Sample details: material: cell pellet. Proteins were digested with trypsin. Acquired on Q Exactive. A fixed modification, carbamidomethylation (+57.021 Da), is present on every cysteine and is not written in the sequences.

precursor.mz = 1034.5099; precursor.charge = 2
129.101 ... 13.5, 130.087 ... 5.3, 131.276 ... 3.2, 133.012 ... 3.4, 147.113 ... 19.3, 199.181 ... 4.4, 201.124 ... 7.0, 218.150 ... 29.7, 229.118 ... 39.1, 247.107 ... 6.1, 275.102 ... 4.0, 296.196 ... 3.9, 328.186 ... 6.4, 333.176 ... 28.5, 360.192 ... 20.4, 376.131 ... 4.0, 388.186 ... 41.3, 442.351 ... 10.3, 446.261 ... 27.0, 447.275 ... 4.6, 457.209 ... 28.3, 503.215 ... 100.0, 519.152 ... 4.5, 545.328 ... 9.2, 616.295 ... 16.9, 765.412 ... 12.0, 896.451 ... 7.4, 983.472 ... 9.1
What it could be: {"[-17.0265]-QYIDLINNQSMGYVIDAK": 0.99}
PTMs: cyclisation to pyroglutamate on the N-terminus; Theoretical neutral mass: 2066.9983 Da; Intensity explained: 84%; Source protein: Multiple sugar transport system substrate-binding protein (HMPREF9195_01391, A0AA87NRL8); Position in protein: 375-392; Order not fixed by the main ion series: Q1-Y2, I6-S10, G12-Y13
Peak assignments: 129.101 y(1)-H2O | 130.087 y(1)-NH3 | 147.113 y(1) | 201.124 y(2)-NH3 | 218.150 y(2) | 229.118 internal ID | 247.107 a(2) | 275.102 b(2) | 328.186 internal VID | 333.176 y(3) | 360.192 a(3) | 388.186 b(3) | 446.261 y(4) | 503.215 b(4) | 545.328 y(5) | 616.295 b(5) | 765.412 y(7) | 896.451 y(8)